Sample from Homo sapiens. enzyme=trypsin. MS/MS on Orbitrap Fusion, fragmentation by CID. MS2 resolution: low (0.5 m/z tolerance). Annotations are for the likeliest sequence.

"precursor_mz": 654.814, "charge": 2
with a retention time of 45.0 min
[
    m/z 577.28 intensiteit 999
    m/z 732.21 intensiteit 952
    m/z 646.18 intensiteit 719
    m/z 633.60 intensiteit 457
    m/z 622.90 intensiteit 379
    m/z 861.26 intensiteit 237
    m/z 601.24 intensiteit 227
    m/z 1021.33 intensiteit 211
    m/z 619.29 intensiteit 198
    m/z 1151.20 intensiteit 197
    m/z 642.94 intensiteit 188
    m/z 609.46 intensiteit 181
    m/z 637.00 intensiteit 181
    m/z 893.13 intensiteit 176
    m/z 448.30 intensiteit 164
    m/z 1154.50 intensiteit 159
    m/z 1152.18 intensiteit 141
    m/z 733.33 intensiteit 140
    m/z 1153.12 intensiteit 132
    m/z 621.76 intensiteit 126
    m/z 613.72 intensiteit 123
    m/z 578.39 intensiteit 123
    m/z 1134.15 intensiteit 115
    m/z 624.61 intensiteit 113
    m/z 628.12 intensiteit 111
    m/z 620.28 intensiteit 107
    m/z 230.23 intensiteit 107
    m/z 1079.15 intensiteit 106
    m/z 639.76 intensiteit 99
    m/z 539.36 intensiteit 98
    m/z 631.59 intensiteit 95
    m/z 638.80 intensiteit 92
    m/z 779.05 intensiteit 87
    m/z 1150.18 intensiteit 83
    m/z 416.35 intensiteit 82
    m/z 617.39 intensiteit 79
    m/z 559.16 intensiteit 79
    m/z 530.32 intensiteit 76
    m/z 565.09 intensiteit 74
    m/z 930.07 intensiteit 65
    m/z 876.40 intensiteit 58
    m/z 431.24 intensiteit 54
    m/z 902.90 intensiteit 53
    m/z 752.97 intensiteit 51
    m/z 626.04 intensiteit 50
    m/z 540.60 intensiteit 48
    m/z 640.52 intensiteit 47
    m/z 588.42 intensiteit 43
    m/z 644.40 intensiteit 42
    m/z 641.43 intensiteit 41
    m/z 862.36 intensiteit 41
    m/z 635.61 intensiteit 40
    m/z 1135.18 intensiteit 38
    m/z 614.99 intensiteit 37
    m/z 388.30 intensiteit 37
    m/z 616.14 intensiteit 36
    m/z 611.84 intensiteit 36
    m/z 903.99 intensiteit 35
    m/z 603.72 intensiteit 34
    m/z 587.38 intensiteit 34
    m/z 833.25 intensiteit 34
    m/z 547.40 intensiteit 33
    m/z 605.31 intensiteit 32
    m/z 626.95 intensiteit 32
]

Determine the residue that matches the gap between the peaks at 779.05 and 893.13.
The separation is 114.08, consistent with asparagine (N) at residue mass 114.04.

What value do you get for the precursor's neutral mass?
Multiplying (m/z − 1.00728) by 2 gives a neutral mass of 1307.613 Da.

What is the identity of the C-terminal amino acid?
That is arginine (R).

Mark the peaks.
| m/z | ion |
|---|---|
| 577.28 | y4 |
| 732.21 | b4 |
| 646.18 | parent-H2O^2+ |
| 861.26 | b5 |
| 1021.33 | b6 |
| 893.13 | y7 |
| 448.30 | y3 |
| 733.33 | b4 isotope |
| 578.39 | y4 isotope |
| 1134.15 | b7 |
| 779.05 | y6 |
| 416.35 | b1 |
| 617.39 | b3 |
| 559.16 | y4-H2O |
| 530.32 | b2 |
| 862.36 | b5 isotope |
| 1135.18 | b7 isotope |
| 388.30 | a1 |
| 833.25 | a5 |

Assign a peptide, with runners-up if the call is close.
(+229.16)-WNSDEC(+57.02)LR
Match probability: 0.99

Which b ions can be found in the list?
b1, b2, b3, b4, b5, b6 and b7.

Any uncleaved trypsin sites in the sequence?
No site was missed.

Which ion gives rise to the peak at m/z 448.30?
It is y3 at m/z 448.30: the last 3 residues (CLR), charge 1+.